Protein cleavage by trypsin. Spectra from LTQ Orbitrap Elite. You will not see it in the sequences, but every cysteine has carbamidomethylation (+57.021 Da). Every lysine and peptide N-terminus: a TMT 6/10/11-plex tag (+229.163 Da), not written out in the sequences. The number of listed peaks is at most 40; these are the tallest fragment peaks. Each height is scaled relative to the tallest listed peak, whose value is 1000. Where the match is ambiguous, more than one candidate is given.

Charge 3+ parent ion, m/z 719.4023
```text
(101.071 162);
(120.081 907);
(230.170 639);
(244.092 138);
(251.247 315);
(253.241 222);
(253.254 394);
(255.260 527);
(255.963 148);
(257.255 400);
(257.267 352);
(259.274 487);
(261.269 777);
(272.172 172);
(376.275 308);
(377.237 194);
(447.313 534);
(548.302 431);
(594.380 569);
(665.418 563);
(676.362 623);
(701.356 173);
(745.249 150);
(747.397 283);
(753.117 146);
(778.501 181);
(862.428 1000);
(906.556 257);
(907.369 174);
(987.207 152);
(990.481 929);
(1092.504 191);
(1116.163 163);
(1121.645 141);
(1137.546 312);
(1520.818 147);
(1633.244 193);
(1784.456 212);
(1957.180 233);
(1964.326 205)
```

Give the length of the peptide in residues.
16 residues.

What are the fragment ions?
101.071 = Q immonium, 120.081 = F immonium, 230.170 = tag ion, 244.092 = internal DQ, 376.275 = y1, 377.237 = b1, 447.313 = y2, 548.302 = b3, 594.380 = y3, 665.418 = y4, 676.362 = b4, 747.397 = b5, 778.501 = y5, 862.428 = b6, 906.556 = y7, 990.481 = b7, 1137.546 = b8

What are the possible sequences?
FGNQADQFLGALAFAK
Assignment confidence: 99%
Other candidates: -

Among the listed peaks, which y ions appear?
y1, y2, y3, y4, y5 and y7.

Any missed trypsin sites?
None were missed.

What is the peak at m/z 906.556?
The ion y7 gives the peak at m/z 906.556; it corresponds to the last 7 residues (GALAFAK), charge 1+.

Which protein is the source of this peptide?
GDP-fucose protein O-fucosyltransferase 1 (MGAL_10B075003, A0A8B6D0Y4), residues 65 to 80.